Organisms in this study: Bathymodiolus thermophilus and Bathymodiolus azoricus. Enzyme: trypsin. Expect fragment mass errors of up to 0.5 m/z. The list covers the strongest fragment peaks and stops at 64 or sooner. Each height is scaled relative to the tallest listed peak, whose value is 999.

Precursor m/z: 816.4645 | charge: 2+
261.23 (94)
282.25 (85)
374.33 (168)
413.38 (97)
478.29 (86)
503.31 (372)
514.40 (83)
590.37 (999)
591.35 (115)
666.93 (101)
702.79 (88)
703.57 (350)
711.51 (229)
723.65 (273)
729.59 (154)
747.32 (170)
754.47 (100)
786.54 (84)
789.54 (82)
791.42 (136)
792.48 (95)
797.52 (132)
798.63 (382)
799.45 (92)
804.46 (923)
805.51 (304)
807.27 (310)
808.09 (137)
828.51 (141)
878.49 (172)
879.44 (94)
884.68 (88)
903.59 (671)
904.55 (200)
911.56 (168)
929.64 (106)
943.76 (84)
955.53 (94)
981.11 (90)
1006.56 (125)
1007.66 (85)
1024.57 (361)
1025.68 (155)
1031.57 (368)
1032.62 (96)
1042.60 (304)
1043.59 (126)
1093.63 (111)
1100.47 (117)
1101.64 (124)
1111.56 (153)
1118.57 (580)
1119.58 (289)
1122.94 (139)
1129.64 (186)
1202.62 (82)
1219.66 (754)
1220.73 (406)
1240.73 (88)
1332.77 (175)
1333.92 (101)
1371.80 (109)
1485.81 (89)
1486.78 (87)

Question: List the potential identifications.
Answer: {"VSIITSQVTLSELNK": 0.99}

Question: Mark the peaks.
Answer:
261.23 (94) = y2
282.25 (85) = b3-H2O
374.33 (168) = y3
413.38 (97) = b4
478.29 (86) = ?
503.31 (372) = y4
514.40 (83) = b5
590.37 (999) = y5
591.35 (115) = y5 isotope
666.93 (101) = y12 2+
702.79 (88) = ?
703.57 (350) = y6
711.51 (229) = b7-H2O
723.65 (273) = y13 2+
729.59 (154) = b7
747.32 (170) = ?
754.47 (100) = ?
786.54 (84) = ?
789.54 (82) = ?
791.42 (136) = ?
792.48 (95) = ?
797.52 (132) = ?
798.63 (382) = ?
799.45 (92) = ?
804.46 (923) = y7
805.51 (304) = y7 isotope
807.27 (310) = precursor-H2O 2+
808.09 (137) = ?
828.51 (141) = b8
878.49 (172) = ?
879.44 (94) = ?
884.68 (88) = ?
903.59 (671) = y8
904.55 (200) = y8 isotope
911.56 (168) = b9-H2O
929.64 (106) = b9
943.76 (84) = ?
955.53 (94) = ?
981.11 (90) = ?
1006.56 (125) = ?
1007.66 (85) = ?
1024.57 (361) = b10-H2O
1025.68 (155) = b10-H2O isotope
1031.57 (368) = y9
1032.62 (96) = y9 isotope
1042.60 (304) = b10
1043.59 (126) = b10 isotope
1093.63 (111) = ?
1100.47 (117) = ?
1101.64 (124) = y10-NH3 or a11
1111.56 (153) = ?
1118.57 (580) = y10
1119.58 (289) = y10 isotope
1122.94 (139) = ?
1129.64 (186) = b11
1202.62 (82) = y11-NH3
1219.66 (754) = y11
1220.73 (406) = y11 isotope
1240.73 (88) = b12-H2O
1332.77 (175) = y12
1333.92 (101) = y12 isotope
1371.80 (109) = b13
1485.81 (89) = b14
1486.78 (87) = b14 isotope

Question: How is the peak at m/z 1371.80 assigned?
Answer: You are looking at b13 at m/z 1371.80, which corresponds to the first 13 residues (VSIITSQVTLSEL), charge 1+.